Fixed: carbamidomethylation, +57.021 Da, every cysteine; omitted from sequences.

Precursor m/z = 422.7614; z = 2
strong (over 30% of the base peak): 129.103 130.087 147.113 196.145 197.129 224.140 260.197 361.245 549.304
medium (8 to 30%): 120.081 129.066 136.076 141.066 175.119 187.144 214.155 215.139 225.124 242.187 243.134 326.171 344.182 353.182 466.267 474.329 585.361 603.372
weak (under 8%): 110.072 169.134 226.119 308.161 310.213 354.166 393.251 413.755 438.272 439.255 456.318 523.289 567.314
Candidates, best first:
#1 QLELTLK: 99%
Elemental formula: C38H69N9O12 | Monoisotopic mass: 843.5066 Da | Precursor error: +2.0 ppm | Bond coverage: 5 of 6 | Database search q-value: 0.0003 | Neutral mass: 843.508 Da | Order not fixed by the main ion series: Q1-L2
What each peak is:
y1: 147.11
y2: 260.20
y3: 361.25
y4: 474.33
y5: 603.37
y1-H2O: 129.10
y1-NH3: 130.09
y2-H2O: 242.19
y4-H2O: 456.32
y5-H2O: 585.36
b2-H2O: 224.14
b2-NH3: 225.12
b3-H2O: 353.18
b3-NH3: 354.17
b4-H2O: 466.27
b5-H2O: 567.31
a2: 214.16
precursor-H2O++: 413.76
internal LT-CO: 187.14
internal LT-H2O: 197.13
internal LT: 215.14
internal LE: 243.13
internal ELT-H2O: 326.17
internal ELT: 344.18

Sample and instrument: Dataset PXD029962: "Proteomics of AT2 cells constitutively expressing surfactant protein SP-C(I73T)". The sample was obtained from Mus musculus. Proteomic comparison of isolated lung alveolar type 2 cells from postnatal day 21 mice. Mice carry the surfactant protein C I73T knock-in mutation, with or without AT2-specific Emc3 deletion, and are compared with controls. The aim is to see how Emc3 loss changes the proteome altered by the mutation. The enzyme used for digestion was trypsin. Instrument: Q Exactive HF, HCD.